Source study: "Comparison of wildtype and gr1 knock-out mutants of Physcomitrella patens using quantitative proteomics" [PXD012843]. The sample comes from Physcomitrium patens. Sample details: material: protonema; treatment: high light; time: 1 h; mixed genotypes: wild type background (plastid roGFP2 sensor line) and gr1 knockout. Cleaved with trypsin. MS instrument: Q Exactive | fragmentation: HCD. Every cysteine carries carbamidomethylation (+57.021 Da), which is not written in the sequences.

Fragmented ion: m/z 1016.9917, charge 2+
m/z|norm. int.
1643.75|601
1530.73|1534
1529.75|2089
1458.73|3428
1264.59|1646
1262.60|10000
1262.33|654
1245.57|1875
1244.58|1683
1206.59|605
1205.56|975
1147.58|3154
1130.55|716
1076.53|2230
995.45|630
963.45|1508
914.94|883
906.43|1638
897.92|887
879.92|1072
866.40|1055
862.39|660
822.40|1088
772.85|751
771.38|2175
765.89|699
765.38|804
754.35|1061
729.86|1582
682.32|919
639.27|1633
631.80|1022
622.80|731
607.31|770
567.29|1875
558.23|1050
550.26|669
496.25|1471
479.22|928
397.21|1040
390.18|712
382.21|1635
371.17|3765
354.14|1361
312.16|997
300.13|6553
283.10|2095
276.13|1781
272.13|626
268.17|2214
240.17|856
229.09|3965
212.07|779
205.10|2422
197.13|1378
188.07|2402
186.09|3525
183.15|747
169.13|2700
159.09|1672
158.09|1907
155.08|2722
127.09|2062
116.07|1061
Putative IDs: {"GPLENLSDHLADPVANNAW": "very strong, 99%"}
Modified residues: none; Chemical formula: C89H133N25O30; Monoisotopic mass: 2031.9650 Da; Mass error: +1.9 ppm; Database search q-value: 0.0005; Protein match: Chlorophyll a-b binding protein, chloroplastic (LOC112290542, A9S6S7); Protein's organism: Physcomitrium patens; Order not fixed by the main ion series: G1-P2, N5-H9, P13-V14
Fragment annotation: 205.10 = y1 | 276.13 = y2 | 390.18 = y3 | 771.38 = y7 | 155.08 = b2 | 268.17 = b3 | 397.21 = b4 | 963.45 = b9 | 1076.53 = b10 | 1147.58 = b11 | 1262.60 = b12 | 631.80 = b12²⁺ | 1458.73 = b14 | 729.86 = b14²⁺ | 1529.75 = b15 | 765.38 = b15²⁺ | 822.40 = b16²⁺ | 914.94 = b18²⁺ | 558.23 = y5-NH3 | 754.35 = y7-NH3 | 607.31 = b6-NH3 | 1130.55 = b11-NH3 | 1244.58 = b12-H2O | 1245.57 = b12-NH3 | 622.80 = b12-H2O²⁺ | 906.43 = b18-NH3²⁺ | 127.09 = a2 | 240.17 = a3 | 158.09 = int. AN-CO | 169.13 = int. PV-CO | 186.09 = int. AN | 197.13 = int. PV | 229.09 = int. NN | 300.13 = int. ANN | 312.16 = int. DPV | 371.17 = int. ANNA | 382.21 = int. PVAN | 496.25 = int. PVANN | 567.29 = int. PVANNA | 159.09 = W immonium